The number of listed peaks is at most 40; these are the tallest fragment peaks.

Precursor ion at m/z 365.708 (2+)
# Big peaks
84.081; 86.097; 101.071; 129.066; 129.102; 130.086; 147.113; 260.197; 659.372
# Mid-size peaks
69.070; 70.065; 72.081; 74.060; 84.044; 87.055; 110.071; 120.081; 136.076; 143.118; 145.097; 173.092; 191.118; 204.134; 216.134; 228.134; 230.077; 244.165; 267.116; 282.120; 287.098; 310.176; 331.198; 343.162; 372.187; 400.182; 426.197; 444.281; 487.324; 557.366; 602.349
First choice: AGDNILK
Confidence: 99%
Explained intensity: 68% | Bond coverage: 5 of 6 | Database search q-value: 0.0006
Ion assignments:
86.097  imm. L/I
147.113  y1
129.102  y1-H2O
659.372  y6
84.081  imm. K-NH3
130.086  y1-NH3
129.066  b2
101.071  a2
260.197  y2
230.077  internal-DN
287.098  internal-GDN
400.182  internal-GDNI
602.349  y5
244.165  y4^2
87.055  imm. N
487.324  y4
343.162  internal-DNI
228.134  internal-NI

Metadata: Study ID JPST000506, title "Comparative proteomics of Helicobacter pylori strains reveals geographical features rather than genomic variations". Recorded for this sample: organism: Helicobacter pylori. The protein sample was treated with trypsin for digestion.